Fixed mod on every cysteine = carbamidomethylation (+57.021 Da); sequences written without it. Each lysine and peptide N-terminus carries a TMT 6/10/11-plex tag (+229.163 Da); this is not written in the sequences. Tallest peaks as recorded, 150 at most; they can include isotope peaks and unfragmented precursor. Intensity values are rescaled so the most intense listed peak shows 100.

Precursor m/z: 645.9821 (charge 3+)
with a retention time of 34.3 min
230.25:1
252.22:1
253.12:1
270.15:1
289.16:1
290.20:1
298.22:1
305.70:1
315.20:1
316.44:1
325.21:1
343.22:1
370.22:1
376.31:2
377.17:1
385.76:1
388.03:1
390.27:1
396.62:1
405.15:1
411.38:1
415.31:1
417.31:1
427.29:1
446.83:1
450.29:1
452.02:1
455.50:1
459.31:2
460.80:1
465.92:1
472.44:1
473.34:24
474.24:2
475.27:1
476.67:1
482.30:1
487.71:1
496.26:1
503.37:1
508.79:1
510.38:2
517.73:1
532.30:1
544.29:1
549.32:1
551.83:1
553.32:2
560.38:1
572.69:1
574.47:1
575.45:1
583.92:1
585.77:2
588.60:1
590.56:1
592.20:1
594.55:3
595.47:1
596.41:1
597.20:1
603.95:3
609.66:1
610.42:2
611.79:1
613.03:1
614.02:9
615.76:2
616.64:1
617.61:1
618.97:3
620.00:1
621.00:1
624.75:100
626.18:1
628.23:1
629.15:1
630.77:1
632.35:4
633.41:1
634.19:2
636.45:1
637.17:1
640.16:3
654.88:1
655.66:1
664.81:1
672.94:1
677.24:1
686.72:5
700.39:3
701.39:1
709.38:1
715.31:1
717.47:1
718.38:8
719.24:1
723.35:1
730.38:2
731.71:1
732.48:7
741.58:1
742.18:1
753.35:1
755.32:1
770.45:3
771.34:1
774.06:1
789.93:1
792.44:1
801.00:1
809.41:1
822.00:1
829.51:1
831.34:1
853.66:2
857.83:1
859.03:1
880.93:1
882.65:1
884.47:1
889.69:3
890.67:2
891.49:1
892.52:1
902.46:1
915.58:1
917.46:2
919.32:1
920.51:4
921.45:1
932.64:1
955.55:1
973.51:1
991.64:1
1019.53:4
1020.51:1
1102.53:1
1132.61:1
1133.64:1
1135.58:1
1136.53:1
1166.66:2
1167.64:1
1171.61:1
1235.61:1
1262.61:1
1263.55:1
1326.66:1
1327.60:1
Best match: CLECQVM[+15.9949]CHPK
Conf.: 99%
Modifications: oxidation on M7
Elemental formula: C74[13C]8H136N20[15N]2O23S4
Precursor error: +0.2 ppm
Intensity explained: 21%
Bond coverage: 6 of 10
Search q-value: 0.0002
Protein: Citron Rho-interacting kinase (CIT, O14578)
Precursor neutral mass: 1934.924 Da
Order not shown by the fragments: C1-E3, C4-Q5, P10-K11
What each peak is:
* 473.34 = y(2)
* 732.48 = b(9)^2
* 1019.53 = b(6)
* 920.51 = b(5)
* 632.35 = b(3)
* 640.16 = parent-18^3
* 770.45 = y(4)
* 610.42 = y(3)
* 1166.66 = b(7)
* 474.24 = y(2) 13C
* 921.45 = b(5) 13C
* 633.41 = b(3) 13C
* 1020.51 = b(6) 13C
* 1167.64 = b(7) 13C
* 771.34 = y(4) 13C

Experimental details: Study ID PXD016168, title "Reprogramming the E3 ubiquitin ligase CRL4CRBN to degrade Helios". The sample under study is from Homo sapiens. Conditions of this sample: run type: fraction series; strain: Jurkat; material: cells; health: T-cell acute lymphoblastic leukemia cell line; time: 4 hours; tmt channels: vehicle (DMSO) x3, ALV1 1 µM, ALV2 1 µM; fraction: 24. Digest: trypsin. MS/MS on Orbitrap Fusion Lumos, fragmentation by CID. Fragment m/z values are accurate only to about 0.5.